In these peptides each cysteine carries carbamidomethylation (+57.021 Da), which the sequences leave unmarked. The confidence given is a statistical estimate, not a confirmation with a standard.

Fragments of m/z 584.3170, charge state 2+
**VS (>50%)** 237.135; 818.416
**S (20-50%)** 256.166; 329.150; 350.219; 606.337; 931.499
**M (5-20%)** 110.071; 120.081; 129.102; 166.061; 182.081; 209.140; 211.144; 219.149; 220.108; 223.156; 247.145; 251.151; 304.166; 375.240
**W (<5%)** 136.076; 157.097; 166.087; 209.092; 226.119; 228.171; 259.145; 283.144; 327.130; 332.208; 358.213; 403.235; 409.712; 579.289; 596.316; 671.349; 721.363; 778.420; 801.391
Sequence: VHLPDNLRGF
Match probability: 99%
Runners-up: nothing close
Chemical formula: C53H82N16O14
Theoretical neutral mass: 1166.6196 Da
Intensity explained: 65%
Cleavages seen: 5 of 9
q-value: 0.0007
From protein: Nematode Specific Peptide family (nsph-3.1, Q9XW38)
Protein positions: 268-277
Measured neutral mass: 1166.619 Da
Order not shown by the fragments: V1-H2, N6-G9
Peak annotations:
Imm-H	110.071
Imm-F	120.081
y1	166.087
a2	209.140
int. LP	211.144
int. HL-CO	223.156
b2	237.135
int. HL	251.151
int. PDN	327.130
b3-H2O	332.208
b3	350.219
y7++	409.712
int. PDNLR	596.316
y5	606.337
y6	721.363
y7-NH3	801.391
y7	818.416
y8	931.499

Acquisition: The material is from Caenorhabditis elegans. Recorded for this sample: strain: syp-4::ha(ie29); gfp::cosa-1(meIs8); genotype: HA-tagged SYP-4, GFP-tagged COSA-1; material: meiotic nuclei from germline; time: young adult (48 hours after L1); medium: peptone-enriched nematode growth medium with E. coli OP50; treatment: bait: anti-HA antibody (SYP-4::HA); extract: anti-HA immunoprecipitation, in-gel digestion. Proteins were digested with chymotrypsin.